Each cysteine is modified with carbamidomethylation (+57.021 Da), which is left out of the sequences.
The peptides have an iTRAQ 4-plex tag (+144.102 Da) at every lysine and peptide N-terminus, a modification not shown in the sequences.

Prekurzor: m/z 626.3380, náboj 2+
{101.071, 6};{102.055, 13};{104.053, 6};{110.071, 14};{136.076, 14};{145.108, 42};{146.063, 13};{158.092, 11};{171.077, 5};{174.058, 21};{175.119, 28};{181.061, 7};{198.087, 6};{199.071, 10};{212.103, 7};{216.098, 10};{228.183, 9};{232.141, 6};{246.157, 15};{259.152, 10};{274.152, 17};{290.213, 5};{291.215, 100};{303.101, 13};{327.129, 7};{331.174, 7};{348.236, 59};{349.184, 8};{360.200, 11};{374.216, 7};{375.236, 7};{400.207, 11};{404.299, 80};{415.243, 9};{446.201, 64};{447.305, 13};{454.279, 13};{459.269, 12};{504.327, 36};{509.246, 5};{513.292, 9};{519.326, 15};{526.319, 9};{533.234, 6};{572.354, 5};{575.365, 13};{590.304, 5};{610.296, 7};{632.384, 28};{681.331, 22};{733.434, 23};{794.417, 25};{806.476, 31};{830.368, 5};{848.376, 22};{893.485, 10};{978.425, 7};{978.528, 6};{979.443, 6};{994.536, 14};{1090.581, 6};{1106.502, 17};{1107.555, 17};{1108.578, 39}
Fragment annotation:
- 291.22: y1
- 404.30: y2
- 519.33: y3
- 806.48: y6
- 978.53: y8
- 274.15: b1
- 331.17: b2
- 446.20: b3
- 533.23: b4
- 848.38: b7
- 830.37: b7-H2O
- 246.16: a1
- 102.06: immonium E
- 145.11: cleaved tag
Suggested sequence: EGN(deam)SSLDIK
Confidence: 99%
Share of listed intensity explained: 39%; Backbone bonds with an ion: 7 of 8; Taxon: Mus musculus

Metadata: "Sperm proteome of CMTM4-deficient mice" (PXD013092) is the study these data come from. The sample originates from Mus musculus. Recorded for this sample: material: sperm; itraq mix: Cmtm4 knockout and wild type. Enzyme: trypsin. Which instrument? Q Exactive.